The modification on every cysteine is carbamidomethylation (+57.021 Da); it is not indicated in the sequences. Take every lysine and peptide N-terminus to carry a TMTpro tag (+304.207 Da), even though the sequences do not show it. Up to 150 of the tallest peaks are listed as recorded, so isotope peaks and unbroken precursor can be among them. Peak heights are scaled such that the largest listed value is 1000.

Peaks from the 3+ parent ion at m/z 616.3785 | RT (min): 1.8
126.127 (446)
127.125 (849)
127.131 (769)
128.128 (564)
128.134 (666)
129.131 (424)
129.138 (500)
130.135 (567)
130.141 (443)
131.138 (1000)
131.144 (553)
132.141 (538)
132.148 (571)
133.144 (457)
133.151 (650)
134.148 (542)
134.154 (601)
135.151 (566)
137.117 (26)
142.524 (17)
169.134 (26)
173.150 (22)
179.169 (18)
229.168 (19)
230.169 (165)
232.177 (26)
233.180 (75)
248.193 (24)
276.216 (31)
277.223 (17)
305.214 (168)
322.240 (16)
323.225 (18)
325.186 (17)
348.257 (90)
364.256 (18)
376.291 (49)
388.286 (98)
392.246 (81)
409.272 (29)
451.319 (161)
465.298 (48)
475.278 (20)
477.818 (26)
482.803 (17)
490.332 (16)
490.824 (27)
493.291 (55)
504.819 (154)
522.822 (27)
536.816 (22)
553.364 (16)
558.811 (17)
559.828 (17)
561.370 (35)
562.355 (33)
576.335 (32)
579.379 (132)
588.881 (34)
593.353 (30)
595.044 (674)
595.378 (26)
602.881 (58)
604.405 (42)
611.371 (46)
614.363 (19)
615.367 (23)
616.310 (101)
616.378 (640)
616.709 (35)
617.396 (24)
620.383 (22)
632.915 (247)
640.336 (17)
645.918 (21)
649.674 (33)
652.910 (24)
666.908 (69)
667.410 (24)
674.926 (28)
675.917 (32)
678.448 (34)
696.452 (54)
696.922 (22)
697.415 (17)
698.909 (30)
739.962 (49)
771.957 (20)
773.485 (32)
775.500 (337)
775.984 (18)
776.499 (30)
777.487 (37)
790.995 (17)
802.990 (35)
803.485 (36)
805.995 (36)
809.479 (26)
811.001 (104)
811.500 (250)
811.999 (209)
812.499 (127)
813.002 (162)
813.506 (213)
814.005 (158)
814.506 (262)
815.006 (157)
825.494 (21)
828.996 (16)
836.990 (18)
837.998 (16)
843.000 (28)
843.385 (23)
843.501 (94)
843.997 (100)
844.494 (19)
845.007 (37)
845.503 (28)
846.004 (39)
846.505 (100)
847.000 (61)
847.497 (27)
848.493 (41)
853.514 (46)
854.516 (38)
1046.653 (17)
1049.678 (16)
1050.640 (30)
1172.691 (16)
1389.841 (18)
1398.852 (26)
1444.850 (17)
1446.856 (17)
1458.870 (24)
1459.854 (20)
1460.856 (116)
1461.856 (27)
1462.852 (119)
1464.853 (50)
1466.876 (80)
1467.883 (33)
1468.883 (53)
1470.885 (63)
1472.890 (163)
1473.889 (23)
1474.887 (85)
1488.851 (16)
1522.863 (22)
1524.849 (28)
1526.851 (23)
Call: STM(ox)KPVQK
Est. probability: 0.99
Also possible: none close
Error: -1.7 ppm
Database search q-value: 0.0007
Source protein: Endoplasmic reticulum chaperone BiP (HSPA5, P11021)
Position in protein: 337-344
Protein's organism: Homo sapiens
Residues the ladder does not order: none
Labelled peaks: 126.127: reporter, 127.125: reporter, 127.131: reporter, 128.128: reporter, 128.134: reporter, 129.131: reporter, 129.138: reporter, 130.135: reporter, 130.141: reporter, 131.138: reporter, 131.144: reporter, 132.141: reporter, 132.148: reporter, 133.144: reporter, 133.151: reporter, 134.148: reporter, 134.154: reporter, 135.151: reporter, 305.214: tag ion, 364.256: a1, 392.246: b1, 451.319: y1, 465.298: a2, 475.278: b2-H2O, 493.291: b2, 536.816: b4 2+, 561.370: y2-H2O, 562.355: y2-NH3, 576.335: b5-H2O 2+, 579.379: y2, 595.044: precursor-CH4SO 3+, 595.378: precursor-CH4SO 3+ isotope, 604.405: y5 2+, 616.378: precursor 3+, 616.709: precursor 3+ isotope, 640.336: b3, 678.448: y3, 698.909: b7 2+, 775.500: y4, 776.499: y4 isotope

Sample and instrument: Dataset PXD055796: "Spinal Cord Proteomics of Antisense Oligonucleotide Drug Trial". Organism: Homo sapiens. Proteolytic enzyme: trypsin. Measured on Orbitrap Astral (HCD).